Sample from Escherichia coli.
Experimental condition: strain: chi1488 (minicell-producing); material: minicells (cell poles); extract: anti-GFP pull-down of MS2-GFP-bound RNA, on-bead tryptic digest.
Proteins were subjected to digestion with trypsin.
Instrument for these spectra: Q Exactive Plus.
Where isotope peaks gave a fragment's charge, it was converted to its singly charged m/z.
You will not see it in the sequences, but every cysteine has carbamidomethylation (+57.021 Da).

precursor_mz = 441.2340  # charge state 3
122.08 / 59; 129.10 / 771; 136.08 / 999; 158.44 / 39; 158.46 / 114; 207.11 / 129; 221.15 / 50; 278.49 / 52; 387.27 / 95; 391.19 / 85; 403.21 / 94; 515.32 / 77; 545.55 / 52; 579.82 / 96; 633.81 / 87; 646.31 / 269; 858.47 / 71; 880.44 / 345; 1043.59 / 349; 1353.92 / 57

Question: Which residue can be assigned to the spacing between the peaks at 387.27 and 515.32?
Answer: A difference of 128.05 is observed; it matches glutamine (Q), residue mass 128.06.

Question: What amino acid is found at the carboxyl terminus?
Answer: Arginine (R)

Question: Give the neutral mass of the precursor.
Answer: The calculation (m/z − 1.00728) × 3 returns 1320.680 Da.

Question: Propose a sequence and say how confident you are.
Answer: YDGKTNQQLVR (almost certain)

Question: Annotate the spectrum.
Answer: {"imm(Y)": 136.08, "y9": 1043.59, "y10(2+)": 579.82, "y3": 387.27, "y4": 515.32, "y7": 858.47}